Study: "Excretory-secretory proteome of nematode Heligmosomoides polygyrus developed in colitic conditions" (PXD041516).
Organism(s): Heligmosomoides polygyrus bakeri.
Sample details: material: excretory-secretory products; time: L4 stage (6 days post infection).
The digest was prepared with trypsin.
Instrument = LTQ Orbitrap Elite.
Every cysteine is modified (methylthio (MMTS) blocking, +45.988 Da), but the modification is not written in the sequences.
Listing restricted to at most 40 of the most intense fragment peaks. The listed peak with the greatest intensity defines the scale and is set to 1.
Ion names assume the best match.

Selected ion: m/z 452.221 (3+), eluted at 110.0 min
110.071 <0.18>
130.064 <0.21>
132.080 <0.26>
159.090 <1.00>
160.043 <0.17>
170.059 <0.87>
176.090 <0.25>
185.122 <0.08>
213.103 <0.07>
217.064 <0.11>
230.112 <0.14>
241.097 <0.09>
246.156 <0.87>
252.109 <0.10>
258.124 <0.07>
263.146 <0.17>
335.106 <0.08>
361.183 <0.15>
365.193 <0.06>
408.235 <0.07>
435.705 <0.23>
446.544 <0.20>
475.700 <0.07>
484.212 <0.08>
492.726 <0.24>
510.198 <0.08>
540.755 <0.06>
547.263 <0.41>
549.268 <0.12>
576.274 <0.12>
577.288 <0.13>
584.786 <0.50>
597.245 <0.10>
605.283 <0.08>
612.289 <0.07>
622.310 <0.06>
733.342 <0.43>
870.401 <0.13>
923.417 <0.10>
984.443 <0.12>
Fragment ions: 246.16 y2; 361.18 y3; 547.26 y4; 733.34 y5; 870.40 y6; 435.71 y6²⁺; 984.44 y7; 492.73 y7²⁺; 549.27 y8²⁺; 584.79 y9²⁺; 258.12 b2; 622.31 b5; 484.21 y7-NH3²⁺; 540.76 y8-NH3²⁺; 576.27 y9-NH3²⁺; 605.28 b5-NH3; 446.54 p-NH3³⁺; 252.11 internal-NH; 365.19 internal-INH; 110.07 Imm-H; 159.09 Imm-W
Rank 1: WAINHWWDAR
Match probability: 0.99
Runners-up: none in contention
PTMs: none
Elemental formula: C65H83N19O14
Theoretical neutral mass: 1353.6367 Da
Share of listed intensity explained: 62%
Bonds covered: 8 of 9
From protein: Venom allergen/ancylostoma secreted protein-like 6 (G4XWX3)
Species: Heligmosomoides polygyrus